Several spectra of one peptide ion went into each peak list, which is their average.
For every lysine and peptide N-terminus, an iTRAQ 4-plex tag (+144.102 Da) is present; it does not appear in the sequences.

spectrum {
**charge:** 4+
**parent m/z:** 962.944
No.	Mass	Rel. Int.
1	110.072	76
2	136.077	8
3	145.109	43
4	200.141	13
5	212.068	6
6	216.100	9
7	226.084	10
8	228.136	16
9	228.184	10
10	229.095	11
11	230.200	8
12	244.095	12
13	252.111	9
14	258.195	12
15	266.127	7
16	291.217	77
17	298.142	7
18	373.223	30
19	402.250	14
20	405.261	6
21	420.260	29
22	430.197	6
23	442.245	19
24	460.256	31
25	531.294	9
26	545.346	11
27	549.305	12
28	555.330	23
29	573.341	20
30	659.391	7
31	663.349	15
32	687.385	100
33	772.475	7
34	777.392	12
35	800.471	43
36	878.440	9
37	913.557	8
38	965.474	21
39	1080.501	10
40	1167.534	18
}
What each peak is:
y(1)	291.217
y(2)	420.260
y(3)	549.305
y(4)	663.349
y(5)	777.392
y(6)	878.440
y(7)	965.474
y(8)	1080.501
y(9)	1167.534
b(1)	258.195
b(2)	373.223
b(3)	460.256
b(4)	573.341
b(5)	687.385
b(6)	800.471
b(7)	913.557
y(2)-H2O	402.250
y(3)-H2O	531.294
b(3)-H2O	442.245
b(4)-H2O	555.330
a(1)	230.200
a(4)	545.346
a(5)	659.391
a(6)	772.475
int(LN-CO)	200.141
int(TN)	216.100
int(EN-H2O)	226.084
int(LN)	228.136
int(NN)	229.095
int(EN)	244.095
int(NH)	252.111
int(HQ)	266.127
int(DSLN)	430.197
imm H	110.072
intact tag	145.109
Top candidate: IDSLNILENEGNENHHQTNNNHSDSTNNEEK, probability 0.99
Theoretical neutral mass: 3847.7473 Da; Residues the ladder does not order: E8-H22

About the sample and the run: Sample origin: Plasmodium falciparum. Precursor fragmentation: HCD.